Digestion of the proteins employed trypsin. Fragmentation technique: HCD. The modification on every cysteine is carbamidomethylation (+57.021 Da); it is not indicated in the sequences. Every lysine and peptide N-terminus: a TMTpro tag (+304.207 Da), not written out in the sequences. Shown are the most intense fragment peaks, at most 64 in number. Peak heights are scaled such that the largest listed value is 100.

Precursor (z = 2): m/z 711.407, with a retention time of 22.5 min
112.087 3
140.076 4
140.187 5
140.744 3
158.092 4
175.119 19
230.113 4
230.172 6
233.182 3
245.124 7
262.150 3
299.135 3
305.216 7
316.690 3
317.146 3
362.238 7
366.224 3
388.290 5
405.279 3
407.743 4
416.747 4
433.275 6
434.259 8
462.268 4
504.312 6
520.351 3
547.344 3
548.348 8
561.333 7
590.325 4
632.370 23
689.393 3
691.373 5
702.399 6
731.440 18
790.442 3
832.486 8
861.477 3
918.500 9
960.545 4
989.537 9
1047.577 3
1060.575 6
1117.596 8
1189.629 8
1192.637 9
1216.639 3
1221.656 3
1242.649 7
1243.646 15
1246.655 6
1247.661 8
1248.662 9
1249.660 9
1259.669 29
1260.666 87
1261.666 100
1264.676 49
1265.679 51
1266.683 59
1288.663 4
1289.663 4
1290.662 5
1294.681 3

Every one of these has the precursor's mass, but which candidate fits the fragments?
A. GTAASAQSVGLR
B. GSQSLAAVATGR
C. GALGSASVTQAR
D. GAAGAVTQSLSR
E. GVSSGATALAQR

GAAGAVTQSLSR, candidate D.

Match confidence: 99%
Ions assigned: 112.087 = imm R-NH3, 158.092 = y1-NH3, 175.119 = y1, 245.124 = y2-NH3, 262.150 = y2, 299.135 = TQS-H2O internal, 305.216 = tag ion, 317.146 = TQS internal, 362.238 = b1, 405.279 = a2, 433.275 = b2, 462.268 = y4, 504.312 = b3, 561.333 = b4, 590.325 = y5, 632.370 = b5, 691.373 = y6, 702.399 = precursor-H2O²⁺, 731.440 = b6, 790.442 = y7, 832.486 = b7, 861.477 = y8, 918.500 = y9, 960.545 = b8, 989.537 = y10, 1047.577 = b9, 1060.575 = y11